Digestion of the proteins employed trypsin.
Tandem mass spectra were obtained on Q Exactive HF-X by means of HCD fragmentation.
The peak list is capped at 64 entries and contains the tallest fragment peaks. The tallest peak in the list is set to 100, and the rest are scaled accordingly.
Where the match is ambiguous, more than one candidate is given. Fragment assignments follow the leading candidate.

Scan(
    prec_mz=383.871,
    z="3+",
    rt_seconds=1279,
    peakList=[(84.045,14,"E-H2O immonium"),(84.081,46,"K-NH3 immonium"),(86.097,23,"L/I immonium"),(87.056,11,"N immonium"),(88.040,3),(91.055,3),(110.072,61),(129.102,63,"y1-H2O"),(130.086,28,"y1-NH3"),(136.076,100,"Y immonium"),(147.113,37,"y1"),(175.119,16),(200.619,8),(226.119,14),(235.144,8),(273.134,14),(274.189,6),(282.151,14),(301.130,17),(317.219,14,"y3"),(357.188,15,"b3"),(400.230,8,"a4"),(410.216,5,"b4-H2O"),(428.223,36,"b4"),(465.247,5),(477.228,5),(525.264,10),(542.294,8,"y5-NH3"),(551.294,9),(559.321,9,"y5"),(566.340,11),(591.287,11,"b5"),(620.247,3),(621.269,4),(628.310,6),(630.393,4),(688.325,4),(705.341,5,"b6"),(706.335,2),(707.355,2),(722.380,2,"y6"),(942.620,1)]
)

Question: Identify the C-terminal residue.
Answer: K, that is, lysine.

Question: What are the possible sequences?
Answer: AREAYNQGLK
Posterior probability: 99%

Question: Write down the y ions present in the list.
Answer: y1, y3, y5 and y6.

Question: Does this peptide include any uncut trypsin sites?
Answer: The chain stayed uncut after R2, which makes 1.

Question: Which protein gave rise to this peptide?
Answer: Pre-mRNA-processing factor 6 (Prpf6, Q91YR7), residues 728 to 737.